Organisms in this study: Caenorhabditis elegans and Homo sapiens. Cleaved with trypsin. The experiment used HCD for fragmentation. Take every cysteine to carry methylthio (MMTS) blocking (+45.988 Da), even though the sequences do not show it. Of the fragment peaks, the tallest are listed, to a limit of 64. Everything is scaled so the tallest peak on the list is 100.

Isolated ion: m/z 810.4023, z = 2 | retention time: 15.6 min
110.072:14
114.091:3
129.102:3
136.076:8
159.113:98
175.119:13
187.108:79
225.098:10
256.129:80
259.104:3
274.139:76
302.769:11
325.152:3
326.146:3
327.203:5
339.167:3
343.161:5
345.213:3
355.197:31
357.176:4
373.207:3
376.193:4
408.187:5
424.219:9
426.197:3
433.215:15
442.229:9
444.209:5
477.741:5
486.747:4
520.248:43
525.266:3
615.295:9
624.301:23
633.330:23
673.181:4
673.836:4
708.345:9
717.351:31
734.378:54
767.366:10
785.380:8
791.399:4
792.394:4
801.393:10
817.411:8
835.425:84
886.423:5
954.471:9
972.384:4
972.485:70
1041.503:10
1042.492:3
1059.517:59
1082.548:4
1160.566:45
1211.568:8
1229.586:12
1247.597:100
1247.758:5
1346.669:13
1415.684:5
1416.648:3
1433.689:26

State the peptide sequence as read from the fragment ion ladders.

Converting the precursor at m/z 810.4023 (2+) to neutral mass gives 1618.790 Da.

Reading the y ions from the C-terminus, with water plus a proton (19.018) as the start:
y1 175.119: +156.101 = R
y 376.193: +201.074 = a gap (could be N + S, in either order)
y 433.215: +57.022 = G
y 520.248: +87.033 = S
y 633.330: +113.082 = L/I
y 734.378: +101.048 = T
y 835.425: +101.047 = T
y 972.485: +137.060 = H
y 1059.517: +87.032 = S
y 1160.566: +101.049 = T
y 1247.597: +87.031 = S
y 1346.669: +99.072 = V
y 1433.689: +87.020 = S
How far from the last y ion to MH+? 186.11 = a gap (could be S + V, in either order)

b series, read from the N-terminus, starting from a proton (1.007):
b2 187.108: +186.101 = a gap (could be S + V, in either order)
b3 274.139: +87.031 = S
b4 373.207: +99.068 = V
b 785.380: +412.173 = a gap that this step does not resolve
b 886.423: +101.043 = T

Putting the steps together: [186.101 Da]SVSTSHTTLSG[201.074 Da]R. This is not a full sequence. Each L may be isoleucine.

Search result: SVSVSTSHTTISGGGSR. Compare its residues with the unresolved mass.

SV weighs 186.100, for the gap of 186.101.
GGS weighs 201.075, for the gap of 201.074.
The peptide's calculated mass is 1618.791 Da.

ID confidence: firm, 99%
Fragment matches: imm. H 110.072 | a2+ 159.113 | y1+ 175.119 | b2+ 187.108 | int(SH) 225.098 | b3-H2O+ 256.129 | int(SGGG) 259.104 | b3+ 274.139 | int(TSH) 326.146 | a4+ 345.213 | b4-H2O+ 355.197 | b4+ 373.207 | y4+ 376.193 | y5+ 433.215 | b5-H2O+ 442.229 | y10-H2O++ 477.741 | y10++ 486.747 | y6+ 520.248 | y13-H2O++ 615.295 | y13++ 624.301 | y7+ 633.330 | y14++ 673.836 | y15-H2O++ 708.345 | y15++ 717.351 | y8+ 734.378 | b8-H2O+ 767.366 | b8+ 785.380 | precursor-H2O++ 801.393 | y9-H2O+ 817.411 | y9+ 835.425 | b9+ 886.423 | y10-H2O+ 954.471 | y10+ 972.485 | y11-H2O+ 1041.503 | y11-NH3+ 1042.492 | y11+ 1059.517 | b11-H2O+ 1082.548 | y12+ 1160.566 | y13-H2O+ 1229.586 | y13+ 1247.597 | y14+ 1346.669 | y15-H2O+ 1415.684 | y15+ 1433.689